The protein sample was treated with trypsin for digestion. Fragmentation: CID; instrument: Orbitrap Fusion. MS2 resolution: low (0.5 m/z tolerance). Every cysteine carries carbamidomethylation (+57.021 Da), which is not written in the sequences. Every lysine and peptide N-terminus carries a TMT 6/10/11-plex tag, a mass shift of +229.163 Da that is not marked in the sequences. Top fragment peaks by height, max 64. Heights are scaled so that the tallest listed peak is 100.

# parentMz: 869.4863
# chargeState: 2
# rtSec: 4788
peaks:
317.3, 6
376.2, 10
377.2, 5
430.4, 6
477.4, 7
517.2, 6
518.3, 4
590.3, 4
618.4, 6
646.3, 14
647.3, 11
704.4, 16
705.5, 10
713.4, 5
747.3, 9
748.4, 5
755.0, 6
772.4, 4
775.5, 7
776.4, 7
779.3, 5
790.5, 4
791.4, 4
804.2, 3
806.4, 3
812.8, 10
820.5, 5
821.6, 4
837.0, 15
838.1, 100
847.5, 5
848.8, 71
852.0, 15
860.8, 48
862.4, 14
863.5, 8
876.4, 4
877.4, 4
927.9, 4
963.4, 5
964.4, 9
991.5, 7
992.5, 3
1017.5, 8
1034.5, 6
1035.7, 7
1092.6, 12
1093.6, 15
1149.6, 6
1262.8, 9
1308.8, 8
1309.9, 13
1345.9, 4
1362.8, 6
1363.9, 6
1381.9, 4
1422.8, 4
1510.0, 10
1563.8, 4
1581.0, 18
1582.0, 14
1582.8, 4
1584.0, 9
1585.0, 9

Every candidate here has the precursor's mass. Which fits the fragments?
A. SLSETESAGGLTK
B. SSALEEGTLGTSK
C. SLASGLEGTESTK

SLSETESAGGLTK, candidate A. Number of matched b and y ions: 19 for A, 3 for B and 7 for C.

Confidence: high
Ion assignments:
317.3 → b1
376.2 → y1
430.4 → b2
477.4 → y2
517.2 → b3
590.3 → y3
618.4 → a4
646.3 → b4
704.4 → y5
705.5 → y5 isotope
747.3 → b5
748.4 → b5 isotope
775.5 → y6
860.8 → precursor-H2O++
862.4 → y7
863.5 → y7 isotope
876.4 → b6
963.4 → b7
991.5 → y8
992.5 → y8 isotope
1034.5 → b8
1092.6 → y9